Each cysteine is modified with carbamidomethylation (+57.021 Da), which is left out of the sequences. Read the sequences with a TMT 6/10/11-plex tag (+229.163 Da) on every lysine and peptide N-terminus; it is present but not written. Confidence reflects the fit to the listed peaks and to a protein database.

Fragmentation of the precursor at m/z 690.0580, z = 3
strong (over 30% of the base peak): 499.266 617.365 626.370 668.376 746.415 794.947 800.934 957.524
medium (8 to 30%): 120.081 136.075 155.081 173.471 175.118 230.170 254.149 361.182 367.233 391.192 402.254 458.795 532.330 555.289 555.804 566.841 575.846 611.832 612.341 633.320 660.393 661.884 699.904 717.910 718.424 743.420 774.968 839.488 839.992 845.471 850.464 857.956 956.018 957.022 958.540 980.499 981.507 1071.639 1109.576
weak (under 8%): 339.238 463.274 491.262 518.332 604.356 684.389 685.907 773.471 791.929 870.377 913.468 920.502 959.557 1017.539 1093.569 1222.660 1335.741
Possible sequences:
1. GPVRENDILVLLESER	0.99
Modifications: only the fixed ones | Error: -0.3 ppm | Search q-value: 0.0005 | From protein: 40S ribosomal protein S28-like protein (CTHT_0046470, G0S9M9) | Position in protein: 47-62 | Precursor neutral mass: 2067.152 Da
Fragment assignments: y1 175.118; cleaved tag 230.170; y3 391.192; b7^2+ 499.266; b8^2+ 555.804; y5 633.320; b10^2+ 661.884; b11^2+ 718.424; b12^2+ 774.968; b13^2+ 839.488; b13^2+ isotope 839.992; y7 845.471; b7-17 980.499; b7-17 isotope 981.507; y9 1071.639

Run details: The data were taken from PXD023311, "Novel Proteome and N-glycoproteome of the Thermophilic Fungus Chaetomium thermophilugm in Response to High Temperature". Sample organism: Thermochaetoides thermophila. The proteins were cleaved with trypsin. Fragment spectra were generated by HCD and measured on Q Exactive Plus.